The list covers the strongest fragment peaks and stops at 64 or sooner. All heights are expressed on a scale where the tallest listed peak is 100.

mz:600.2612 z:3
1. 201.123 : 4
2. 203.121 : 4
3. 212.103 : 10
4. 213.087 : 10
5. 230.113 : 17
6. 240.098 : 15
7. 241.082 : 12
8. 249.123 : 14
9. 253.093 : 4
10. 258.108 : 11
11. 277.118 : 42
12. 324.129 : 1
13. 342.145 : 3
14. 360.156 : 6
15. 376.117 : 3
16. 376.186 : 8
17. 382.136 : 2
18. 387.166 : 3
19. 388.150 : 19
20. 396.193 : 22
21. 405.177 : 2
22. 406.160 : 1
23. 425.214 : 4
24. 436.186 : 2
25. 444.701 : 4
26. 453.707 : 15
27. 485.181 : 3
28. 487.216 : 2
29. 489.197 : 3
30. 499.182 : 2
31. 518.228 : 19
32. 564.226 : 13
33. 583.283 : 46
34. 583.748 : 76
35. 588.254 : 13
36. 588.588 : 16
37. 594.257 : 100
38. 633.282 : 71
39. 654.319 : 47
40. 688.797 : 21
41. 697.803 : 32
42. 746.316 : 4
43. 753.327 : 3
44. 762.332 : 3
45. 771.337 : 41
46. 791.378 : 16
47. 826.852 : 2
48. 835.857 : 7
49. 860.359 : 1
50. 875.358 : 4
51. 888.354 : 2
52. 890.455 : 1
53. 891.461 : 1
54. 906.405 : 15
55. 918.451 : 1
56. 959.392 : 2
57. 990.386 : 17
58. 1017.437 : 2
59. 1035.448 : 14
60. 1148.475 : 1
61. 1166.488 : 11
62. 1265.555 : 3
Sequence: QEFEVMEDH(ox)AGTYGLG [more likely than not]
Precursor neutral mass: 1797.762 Da
Fragment ions: 230.113: a2, 240.098: b2-H2O, 241.082: b2-NH3, 249.123: internal EF-CO, 258.108: b2, 277.118: internal EF, 376.117: internal MED, 376.186: internal FEV, 387.166: b3-H2O, 388.150: b3-NH3, 396.193: y8++, 405.177: b3, 444.701: y9-H2O++, 453.707: y9++, 518.228: y10++, 583.748: y11++, 594.257: p-H2O+++, 633.282: b5, 688.797: y13-H2O++, 697.803: y13++, 746.316: b6-H2O, 762.332: y14-H2O++, 771.337: y14++, 791.378: y8, 826.852: y15-H2O++, 835.857: y15++, 875.358: b7-H2O, 906.405: y9, 990.386: b8-H2O, 1017.437: y10-H2O, 1035.448: y10, 1148.475: y11-H2O, 1166.488: y11, 1265.555: y12

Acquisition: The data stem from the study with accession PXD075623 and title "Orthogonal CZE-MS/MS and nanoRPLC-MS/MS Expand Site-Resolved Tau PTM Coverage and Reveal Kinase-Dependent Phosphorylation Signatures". Taxonomy: Homo sapiens. Digestion was done with trypsin. Precursors were fragmented using HCD; instrument: Orbitrap Exploris 480.